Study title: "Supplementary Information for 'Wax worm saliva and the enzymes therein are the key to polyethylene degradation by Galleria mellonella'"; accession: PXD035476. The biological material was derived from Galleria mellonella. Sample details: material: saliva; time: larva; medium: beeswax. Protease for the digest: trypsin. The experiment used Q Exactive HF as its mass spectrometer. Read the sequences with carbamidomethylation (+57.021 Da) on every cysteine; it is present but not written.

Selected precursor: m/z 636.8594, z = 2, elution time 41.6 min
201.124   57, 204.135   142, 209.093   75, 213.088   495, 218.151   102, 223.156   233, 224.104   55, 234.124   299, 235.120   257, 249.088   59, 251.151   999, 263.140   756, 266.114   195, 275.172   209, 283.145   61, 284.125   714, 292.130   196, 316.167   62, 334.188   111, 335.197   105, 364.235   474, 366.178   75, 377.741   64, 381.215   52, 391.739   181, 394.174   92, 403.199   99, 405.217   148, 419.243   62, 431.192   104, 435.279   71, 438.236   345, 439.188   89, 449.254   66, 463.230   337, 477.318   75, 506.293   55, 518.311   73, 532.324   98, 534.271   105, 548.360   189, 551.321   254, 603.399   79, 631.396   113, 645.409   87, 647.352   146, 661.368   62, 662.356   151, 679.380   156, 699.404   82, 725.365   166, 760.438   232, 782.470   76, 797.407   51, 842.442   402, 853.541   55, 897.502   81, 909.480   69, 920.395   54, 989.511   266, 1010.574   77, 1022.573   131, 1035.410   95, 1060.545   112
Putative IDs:
#1 LHLLAPHVEPF (firm)
PTMs: none
Monoisotopic mass: 1271.7026 Da
Mass error: +1.3 ppm
Matched intensity: 37%
Bond coverage: 7 of 10
Protein's organism: Galleria mellonella
Neutral mass: 1271.704 Da
Cleavage: one end was not made by the enzyme
Assigned peaks: a2 at 223.156, b2 at 251.151, y2 at 263.140, int PHV at 334.188, b3 at 364.235, int HVE at 366.178, b7 2+ at 391.739, int LAPH at 419.243, int PHVE at 463.230, b4 at 477.318, b5 at 548.360, b6 at 645.409, y6 at 725.365, b7 at 782.470, y8 at 909.480, b9 at 1010.574, y9 at 1022.573